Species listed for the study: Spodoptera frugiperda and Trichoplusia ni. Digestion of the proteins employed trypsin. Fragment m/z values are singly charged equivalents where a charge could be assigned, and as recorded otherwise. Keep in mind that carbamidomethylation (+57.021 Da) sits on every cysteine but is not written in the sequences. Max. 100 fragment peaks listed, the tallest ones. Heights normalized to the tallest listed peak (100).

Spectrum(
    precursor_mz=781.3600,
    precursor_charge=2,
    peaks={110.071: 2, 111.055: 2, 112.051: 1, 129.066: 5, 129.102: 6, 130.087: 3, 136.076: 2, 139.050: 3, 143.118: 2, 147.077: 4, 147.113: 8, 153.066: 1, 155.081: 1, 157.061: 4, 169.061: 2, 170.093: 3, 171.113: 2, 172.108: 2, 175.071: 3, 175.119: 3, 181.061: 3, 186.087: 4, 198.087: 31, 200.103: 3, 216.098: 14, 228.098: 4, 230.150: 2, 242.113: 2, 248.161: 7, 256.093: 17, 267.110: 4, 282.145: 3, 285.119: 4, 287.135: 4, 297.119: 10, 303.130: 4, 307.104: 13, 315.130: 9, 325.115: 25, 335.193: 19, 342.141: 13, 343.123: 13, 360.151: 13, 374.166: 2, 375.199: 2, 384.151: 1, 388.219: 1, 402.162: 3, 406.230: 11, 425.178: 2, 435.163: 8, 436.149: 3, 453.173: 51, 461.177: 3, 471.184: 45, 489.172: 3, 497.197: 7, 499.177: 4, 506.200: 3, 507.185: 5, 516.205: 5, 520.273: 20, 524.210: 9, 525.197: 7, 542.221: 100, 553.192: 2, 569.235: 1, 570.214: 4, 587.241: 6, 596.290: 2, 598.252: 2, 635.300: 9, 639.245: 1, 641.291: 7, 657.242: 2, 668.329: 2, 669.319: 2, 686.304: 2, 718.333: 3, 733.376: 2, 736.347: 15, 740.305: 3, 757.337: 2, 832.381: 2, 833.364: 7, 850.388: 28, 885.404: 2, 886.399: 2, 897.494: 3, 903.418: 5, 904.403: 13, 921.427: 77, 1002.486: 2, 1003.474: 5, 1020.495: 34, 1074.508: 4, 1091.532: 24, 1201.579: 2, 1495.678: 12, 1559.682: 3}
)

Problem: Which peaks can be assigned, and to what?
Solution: {"129.102": "y1-H2O", "130.087": "y1-NH3", "143.118": "internal AV-CO", "147.077": "internal SS-CO", "147.113": "y1", "157.061": "internal SS-H2O", "169.061": "b2", "171.113": "internal AV", "172.108": "internal QA-CO", "175.071": "internal SS", "186.087": "internal AN", "198.087": "internal SQ-H2O", "200.103": "internal QA", "216.098": "internal SQ", "228.098": "a3", "230.150": "y2-H2O", "248.161": "y2", "256.093": "b3", "285.119": "internal SSQ-H2O", "287.135": "internal SQA", "303.130": "internal SSQ", "315.130": "a4", "325.115": "b4-H2O", "335.193": "y3", "343.123": "b4", "360.151": "internal GSSQ", "374.166": "internal SSQA", "388.219": "y4-H2O", "402.162": "internal ANTD", "406.230": "y4", "453.173": "b5-H2O", "471.184": "b5", "520.273": "y5", "524.210": "b6-H2O", "525.197": "b6-NH3", "542.221": "b6", "635.300": "y6", "641.291": "b7", "718.333": "y7-H2O", "736.347": "y7", "832.381": "y8-H2O", "833.364": "y8-NH3", "850.388": "y8", "903.418": "y9-H2O", "904.403": "y9-NH3", "921.427": "y9", "1002.486": "y10-H2O", "1003.474": "y10-NH3", "1020.495": "y10", "1074.508": "y11-NH3", "1091.532": "y11", "1201.579": "y12-H2O"}

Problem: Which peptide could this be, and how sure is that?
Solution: [-17.0265]-QGSSQAVANTDNASTK
Certainty: firm, 99%
Not ruled out: none

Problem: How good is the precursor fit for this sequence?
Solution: The calculated m/z is 781.3581, so the error is +2.5 ppm.